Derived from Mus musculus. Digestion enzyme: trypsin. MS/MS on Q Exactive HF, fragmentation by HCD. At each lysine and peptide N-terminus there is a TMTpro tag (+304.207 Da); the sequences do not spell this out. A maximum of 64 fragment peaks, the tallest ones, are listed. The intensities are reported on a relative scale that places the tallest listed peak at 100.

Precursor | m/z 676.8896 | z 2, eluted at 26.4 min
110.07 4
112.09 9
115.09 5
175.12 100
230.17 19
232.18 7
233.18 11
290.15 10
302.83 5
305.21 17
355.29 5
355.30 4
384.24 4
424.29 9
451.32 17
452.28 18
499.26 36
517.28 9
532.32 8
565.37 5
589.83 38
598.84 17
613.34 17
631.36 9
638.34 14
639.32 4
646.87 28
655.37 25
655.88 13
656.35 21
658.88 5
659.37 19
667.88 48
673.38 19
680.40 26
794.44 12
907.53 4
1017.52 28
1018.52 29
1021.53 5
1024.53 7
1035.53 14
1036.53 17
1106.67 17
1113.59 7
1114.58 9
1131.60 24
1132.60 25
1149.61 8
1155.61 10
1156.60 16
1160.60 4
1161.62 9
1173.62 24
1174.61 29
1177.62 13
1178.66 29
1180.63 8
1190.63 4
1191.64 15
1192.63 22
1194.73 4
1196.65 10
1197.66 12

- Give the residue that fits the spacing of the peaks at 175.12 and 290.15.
  The residue matching the gap of 115.03 is aspartate (D), residue mass 115.03.

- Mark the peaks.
  175.12 (y1 +R), 290.15 (y2 +D), 673.38 (y5 +NLR), 452.28 (b1 +F), 565.37 (b2 +I), 680.40 (b3 +D), 794.44 (b4 +N), 907.53 (b5 +L), 532.32 (b6^2+ +R), 1178.66 (b7 +D), 589.83 (b7^2+), 655.37 (y5-H2O), 656.35 (y5-NH3), 1161.62 (b7-NH3), 424.29 (a1), 667.88 (prec-H2O^2+), 384.24 (internal-NLR), 499.26 (internal-DNLR), 112.09 (R-NH3 immonium), 305.21 (whole tag)

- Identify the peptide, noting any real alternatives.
  * FIDNLRDR (0.95)